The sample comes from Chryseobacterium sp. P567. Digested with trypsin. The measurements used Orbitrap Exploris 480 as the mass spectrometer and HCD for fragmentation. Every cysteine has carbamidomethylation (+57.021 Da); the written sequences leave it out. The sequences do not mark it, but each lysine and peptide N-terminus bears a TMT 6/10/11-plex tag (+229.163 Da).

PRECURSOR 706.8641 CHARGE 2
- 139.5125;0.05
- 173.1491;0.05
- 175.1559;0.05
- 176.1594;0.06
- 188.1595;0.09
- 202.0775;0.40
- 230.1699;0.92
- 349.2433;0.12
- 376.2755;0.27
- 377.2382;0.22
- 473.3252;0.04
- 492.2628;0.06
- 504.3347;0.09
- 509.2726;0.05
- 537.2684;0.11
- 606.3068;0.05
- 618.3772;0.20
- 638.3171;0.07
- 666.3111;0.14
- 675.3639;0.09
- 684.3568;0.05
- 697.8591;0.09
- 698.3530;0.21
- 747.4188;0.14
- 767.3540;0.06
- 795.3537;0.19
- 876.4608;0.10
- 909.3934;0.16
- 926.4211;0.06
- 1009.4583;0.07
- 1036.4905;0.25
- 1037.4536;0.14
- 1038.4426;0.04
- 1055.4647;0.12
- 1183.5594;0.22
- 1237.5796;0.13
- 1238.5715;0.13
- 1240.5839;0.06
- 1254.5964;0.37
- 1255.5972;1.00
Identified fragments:
376.2755	y1
504.3347	y2
618.3772	y3
747.4188	y4
876.4608	y5
1036.4905	y6
377.2382	b1
537.2684	b2
666.3111	b3
795.3537	b4
909.3934	b5
1037.4536	b6
349.2433	a1
509.2726	a2
638.3171	a3
767.3540	a4
1009.4583	a6
697.8591	parent-H2O^2
698.3530	parent-NH3^2
230.1699	tag ion
Ranking:
1. FCEENQK (very strong, 99%)
Elemental formula: C55[13C]8H99N13[15N]2O19S
Calculated monoisotopic mass: 1411.7171 Da
Matched intensity: 54%
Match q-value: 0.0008
Residues the ladder does not order: none